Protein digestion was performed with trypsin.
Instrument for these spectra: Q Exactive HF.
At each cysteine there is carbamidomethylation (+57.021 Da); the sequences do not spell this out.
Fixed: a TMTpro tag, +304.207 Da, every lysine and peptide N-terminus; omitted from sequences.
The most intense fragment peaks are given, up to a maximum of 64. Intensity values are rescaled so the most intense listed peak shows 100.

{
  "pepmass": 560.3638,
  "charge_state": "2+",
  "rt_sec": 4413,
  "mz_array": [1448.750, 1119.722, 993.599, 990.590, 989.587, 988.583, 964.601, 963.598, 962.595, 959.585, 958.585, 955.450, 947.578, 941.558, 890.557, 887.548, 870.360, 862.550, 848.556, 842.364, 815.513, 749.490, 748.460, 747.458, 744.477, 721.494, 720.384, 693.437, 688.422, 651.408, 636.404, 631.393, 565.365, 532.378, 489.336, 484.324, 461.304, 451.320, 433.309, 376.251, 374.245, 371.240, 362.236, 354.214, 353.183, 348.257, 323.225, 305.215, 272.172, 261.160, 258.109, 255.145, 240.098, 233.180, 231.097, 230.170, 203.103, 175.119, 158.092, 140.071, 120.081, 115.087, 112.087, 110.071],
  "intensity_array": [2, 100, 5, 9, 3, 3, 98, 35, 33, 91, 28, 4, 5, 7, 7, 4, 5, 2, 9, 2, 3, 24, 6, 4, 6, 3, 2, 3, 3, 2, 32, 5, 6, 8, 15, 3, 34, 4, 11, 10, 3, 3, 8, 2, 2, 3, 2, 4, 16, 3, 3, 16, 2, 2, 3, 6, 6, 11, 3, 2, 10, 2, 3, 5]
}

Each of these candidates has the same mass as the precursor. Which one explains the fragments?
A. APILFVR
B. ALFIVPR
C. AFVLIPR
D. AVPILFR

B = ALFIVPR.

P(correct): 90%
Next best: AIFLVPR - 10%
Peak assignments (best match): 112.087 imm R-NH3, 120.081 imm F, 158.092 y1-NH3, 175.119 y1, 255.145 y2-NH3, 272.172 y2, 305.215 intact tag, 348.257 a1, 354.214 y3-NH3, 371.240 y3, 374.245 LFI internal, 376.251 b1, 484.324 y4, 489.336 b2, 631.393 y5, 636.404 b3, 721.494 a4, 744.477 y6, 749.490 b4, 848.556 b5, 1119.722 prec